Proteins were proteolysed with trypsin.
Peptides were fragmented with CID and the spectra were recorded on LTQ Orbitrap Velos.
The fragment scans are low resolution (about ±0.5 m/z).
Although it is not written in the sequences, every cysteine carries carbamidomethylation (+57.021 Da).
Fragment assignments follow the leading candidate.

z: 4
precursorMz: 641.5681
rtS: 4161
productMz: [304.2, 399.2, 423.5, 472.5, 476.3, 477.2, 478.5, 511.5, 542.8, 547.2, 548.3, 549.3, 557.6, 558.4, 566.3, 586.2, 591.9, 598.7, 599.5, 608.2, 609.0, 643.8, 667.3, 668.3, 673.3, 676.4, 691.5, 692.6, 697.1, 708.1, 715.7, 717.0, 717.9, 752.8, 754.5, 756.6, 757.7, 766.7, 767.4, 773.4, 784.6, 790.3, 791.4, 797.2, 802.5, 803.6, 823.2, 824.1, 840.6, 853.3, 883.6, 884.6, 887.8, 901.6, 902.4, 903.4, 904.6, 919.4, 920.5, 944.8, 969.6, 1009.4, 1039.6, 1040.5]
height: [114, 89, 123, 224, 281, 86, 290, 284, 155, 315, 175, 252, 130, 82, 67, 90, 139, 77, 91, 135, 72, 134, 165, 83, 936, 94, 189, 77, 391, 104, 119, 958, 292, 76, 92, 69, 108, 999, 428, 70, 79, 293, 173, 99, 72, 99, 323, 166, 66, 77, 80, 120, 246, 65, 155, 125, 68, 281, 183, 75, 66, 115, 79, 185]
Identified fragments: y2 304.2 | y4 476.3 | y5 547.2 | y6 676.4 | y7 790.3 | y8 919.4 | y10^2 566.3 | b7 802.5 | b10^2 557.6 | b11^2 608.2 | b12^2 643.8 | b13^2 717.0 | b14^2 766.7 | b14^3 511.5 | b15^2 823.2 | b16^2 887.8 | b17^2 944.8 | b18^2 1009.4 | b18^3 673.3 | b19^3 697.1 | y8-17 902.4 | b11-18^2 598.7 | b13-18^2 708.1 | y4 isotope 477.2 | y7 isotope 791.4 | y8 isotope 920.5
Match: SLDHHIVTPLTAM[Oxidation]VIENEAGDER
Chance of being right: 0.80
Close rivals: SLDHHIVTP[Oxidation]LTAMVIENEAGDER (confidence 0.15)
The fragments leave the site open.